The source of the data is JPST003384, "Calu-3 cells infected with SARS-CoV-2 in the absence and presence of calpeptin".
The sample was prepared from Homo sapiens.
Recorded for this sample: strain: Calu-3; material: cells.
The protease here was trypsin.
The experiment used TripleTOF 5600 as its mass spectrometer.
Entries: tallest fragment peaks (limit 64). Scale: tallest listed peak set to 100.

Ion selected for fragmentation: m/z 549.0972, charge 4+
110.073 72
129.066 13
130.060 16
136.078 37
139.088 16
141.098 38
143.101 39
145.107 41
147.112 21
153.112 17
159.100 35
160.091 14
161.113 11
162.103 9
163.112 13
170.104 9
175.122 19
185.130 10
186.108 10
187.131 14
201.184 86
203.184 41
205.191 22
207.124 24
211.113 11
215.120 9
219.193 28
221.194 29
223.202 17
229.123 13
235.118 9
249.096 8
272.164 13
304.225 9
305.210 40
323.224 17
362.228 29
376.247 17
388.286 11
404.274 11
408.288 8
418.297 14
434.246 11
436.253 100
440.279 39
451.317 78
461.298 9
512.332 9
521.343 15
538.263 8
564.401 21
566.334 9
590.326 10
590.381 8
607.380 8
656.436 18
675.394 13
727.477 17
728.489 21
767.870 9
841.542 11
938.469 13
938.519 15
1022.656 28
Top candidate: [iTRAQ8plex]-GVEK[iTRAQ8plex]PPHLAALILAR - very likely
Modifications: an iTRAQ 8-plex tag on the N-terminus and an iTRAQ 8-plex tag on K4 | Elemental formula: C87[13C]14H173N27[15N]2O24 | Calculated monoisotopic mass: 2192.3619 Da | Error: -1.0 ppm | Explained intensity: 18% | Cleavages seen: 6 of 14 | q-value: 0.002 | Protein match: N-acylneuraminate cytidylyltransferase (CMAS, Q8NFW8) | Residues: 38-52 | Measured neutral mass: 2192.360 Da | Order not shown by the fragments: E3-K4, P5-L8, A10-A14
Labelled peaks:
- immonium H, 110.073
- y1, 175.122
- y2-NH3, 229.123
- tag ion, 305.210
- b1, 362.228
- b2, 461.298
- y6, 656.436
- y7, 727.477
- b4, 1022.656